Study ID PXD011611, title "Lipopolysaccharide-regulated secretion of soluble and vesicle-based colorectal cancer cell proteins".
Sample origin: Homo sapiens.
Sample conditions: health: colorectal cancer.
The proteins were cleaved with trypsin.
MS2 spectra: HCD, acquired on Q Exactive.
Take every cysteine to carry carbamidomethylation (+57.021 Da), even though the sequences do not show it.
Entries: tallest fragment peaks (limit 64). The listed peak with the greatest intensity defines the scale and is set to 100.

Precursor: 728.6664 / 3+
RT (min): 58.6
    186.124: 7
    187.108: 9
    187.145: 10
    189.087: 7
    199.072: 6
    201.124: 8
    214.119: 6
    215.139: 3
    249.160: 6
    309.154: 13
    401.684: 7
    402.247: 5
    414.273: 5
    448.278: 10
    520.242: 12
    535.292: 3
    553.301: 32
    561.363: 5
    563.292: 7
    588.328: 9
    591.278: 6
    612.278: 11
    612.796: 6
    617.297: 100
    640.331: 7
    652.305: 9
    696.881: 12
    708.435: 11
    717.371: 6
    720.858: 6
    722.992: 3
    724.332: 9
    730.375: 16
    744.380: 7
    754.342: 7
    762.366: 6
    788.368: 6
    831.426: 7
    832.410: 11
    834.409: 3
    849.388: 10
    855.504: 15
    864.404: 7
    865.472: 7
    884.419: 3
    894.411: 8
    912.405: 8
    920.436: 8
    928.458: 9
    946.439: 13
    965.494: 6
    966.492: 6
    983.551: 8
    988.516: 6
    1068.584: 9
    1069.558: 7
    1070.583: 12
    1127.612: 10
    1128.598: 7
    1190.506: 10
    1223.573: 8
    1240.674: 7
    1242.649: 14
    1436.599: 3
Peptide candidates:
* AAGYDLYSAYDYTIPPM(ox)EK | highly likely
Modifications: oxidation on M17
Chemical formula: C100H142N20O33S
Calculated mass: 2182.9769 Da
Matched intensity: 38%
Bond coverage: 8 of 18
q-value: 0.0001
Species: Homo sapiens
Peak identities: {"309.154": "y5²⁺", "520.242": "y4", "553.301": "y5-CH4SO", "591.278": "b6", "617.297": "y5", "722.992": "precursor-NH3³⁺", "730.375": "y6", "754.342": "b7", "788.368": "y13-H2O²⁺", "831.426": "y7", "884.419": "a9", "894.411": "b9-H2O", "912.405": "b9", "1190.506": "b11", "1436.599": "b13-H2O"}